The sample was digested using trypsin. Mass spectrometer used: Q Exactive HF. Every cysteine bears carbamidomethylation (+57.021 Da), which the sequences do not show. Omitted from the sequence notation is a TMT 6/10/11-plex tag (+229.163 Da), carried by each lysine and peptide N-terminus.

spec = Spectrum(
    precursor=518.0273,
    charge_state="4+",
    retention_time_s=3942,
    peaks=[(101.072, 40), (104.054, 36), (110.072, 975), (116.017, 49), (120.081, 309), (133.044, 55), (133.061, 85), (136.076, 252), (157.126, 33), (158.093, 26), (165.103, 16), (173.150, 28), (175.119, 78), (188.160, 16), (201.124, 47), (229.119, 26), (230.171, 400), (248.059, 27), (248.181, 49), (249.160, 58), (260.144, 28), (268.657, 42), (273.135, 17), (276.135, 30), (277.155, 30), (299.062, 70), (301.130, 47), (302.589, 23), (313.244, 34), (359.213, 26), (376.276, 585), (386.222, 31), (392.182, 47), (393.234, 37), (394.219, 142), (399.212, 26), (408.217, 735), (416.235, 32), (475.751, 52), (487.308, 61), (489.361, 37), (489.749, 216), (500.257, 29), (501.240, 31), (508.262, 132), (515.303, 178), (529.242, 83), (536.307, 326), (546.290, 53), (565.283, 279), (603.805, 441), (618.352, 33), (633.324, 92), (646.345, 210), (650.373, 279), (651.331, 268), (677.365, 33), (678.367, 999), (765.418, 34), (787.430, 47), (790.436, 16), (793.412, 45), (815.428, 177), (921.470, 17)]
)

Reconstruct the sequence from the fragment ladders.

The precursor appears at m/z 518.0273 with charge 4+; its neutral mass is 2068.080 Da.

y series | from C-terminus | start H2O + H+ (19.018):
y1 376.276: +357.258 = K(+229.16)
y2 536.307: +160.031 = C(+57.02)
y3 651.331: +115.024 = D
Mass difference, last y ion to MH+: 1417.76 = a gap of unknown composition

In the b series, reading runs from the N-terminus and begins at a proton (1.007):
b1 393.234: +392.227 = Y with the terminal +229.16
b2 508.262: +115.028 = D
b3 565.283: +57.021 = G
b4 678.367: +113.084 = L/I
b5 815.428: +137.061 = H

Joining the ladders at b 815.428 and y 651.331: 603.34 = a gap of unknown composition

From these steps alone: YDGLH{603.34}DCK. L is written for L/I.

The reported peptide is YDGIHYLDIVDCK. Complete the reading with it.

YLDIV accounts for the 603.34 gap (calc. 603.327).
The peptide's calculated mass is 2068.071 Da.

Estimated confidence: 99%
Annotation: 110.072 -> imm(H); 133.044 -> imm(C(cam)); 136.076 -> imm(Y); 201.124 -> internal LD-CO; 229.119 -> internal LD; 230.171 -> tag ion; 249.160 -> internal YL-CO; 260.144 -> y2-NH3²⁺; 268.657 -> y2²⁺; 273.135 -> internal HY-CO; 277.155 -> internal YL; 301.130 -> internal HY; 376.276 -> y1; 392.182 -> internal YLD; 393.234 -> b1; 399.212 -> b5-H2O²⁺; 408.217 -> b5²⁺; 489.749 -> b6²⁺; 508.262 -> b2; 529.242 -> internal HYLD; 536.307 -> y2; 546.290 -> b7²⁺; 565.283 -> b3; 603.805 -> b8²⁺; 633.324 -> y3-H2O; 650.373 -> a4; 651.331 -> y3; 678.367 -> b4; 787.430 -> a5; 815.428 -> b5